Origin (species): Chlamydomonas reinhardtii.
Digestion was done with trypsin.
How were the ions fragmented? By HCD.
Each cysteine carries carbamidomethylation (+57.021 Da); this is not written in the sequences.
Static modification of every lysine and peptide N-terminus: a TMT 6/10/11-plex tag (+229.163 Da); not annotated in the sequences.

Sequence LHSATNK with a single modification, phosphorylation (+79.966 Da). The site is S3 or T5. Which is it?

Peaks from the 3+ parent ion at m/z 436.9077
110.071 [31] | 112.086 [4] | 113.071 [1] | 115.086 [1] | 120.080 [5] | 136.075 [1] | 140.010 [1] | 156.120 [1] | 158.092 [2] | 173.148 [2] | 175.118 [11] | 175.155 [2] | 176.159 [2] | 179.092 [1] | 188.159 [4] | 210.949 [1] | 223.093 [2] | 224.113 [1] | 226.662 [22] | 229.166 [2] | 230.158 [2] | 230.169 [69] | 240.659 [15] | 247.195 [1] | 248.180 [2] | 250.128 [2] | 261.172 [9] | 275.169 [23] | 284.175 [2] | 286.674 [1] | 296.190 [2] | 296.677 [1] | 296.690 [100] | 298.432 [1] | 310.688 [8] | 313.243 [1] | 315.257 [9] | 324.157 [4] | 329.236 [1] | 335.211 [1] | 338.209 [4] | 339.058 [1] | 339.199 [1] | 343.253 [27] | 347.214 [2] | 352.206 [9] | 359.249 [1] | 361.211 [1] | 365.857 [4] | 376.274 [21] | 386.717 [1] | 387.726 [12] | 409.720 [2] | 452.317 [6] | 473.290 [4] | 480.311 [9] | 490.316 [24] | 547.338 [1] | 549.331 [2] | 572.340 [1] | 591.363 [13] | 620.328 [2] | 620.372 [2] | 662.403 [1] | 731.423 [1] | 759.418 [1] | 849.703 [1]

It sits on S3: LHS[Phospho]ATNK. With the modification on S3 there is a fit to b3^2 at 324.157, y3 at 591.363 and y4 at 662.403; with it on T5 there is not.

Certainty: 99%
Annotated peaks: 110.07 -> Imm-H; 230.17 -> tag ion; 240.66 -> b2^2; 275.17 -> b3-H3PO4^2; 310.69 -> b4-H3PO4^2; 315.26 -> a1; 324.16 -> b3^2; 343.25 -> b1; 359.25 -> y1-NH3; 361.21 -> b5-H3PO4^2; 376.27 -> y1; 452.32 -> a2; 473.29 -> y2-NH3; 480.31 -> b2; 490.32 -> y2; 549.33 -> b3-H3PO4; 591.36 -> y3; 620.37 -> b4-H3PO4; 662.40 -> y4; 731.42 -> y5-H3PO4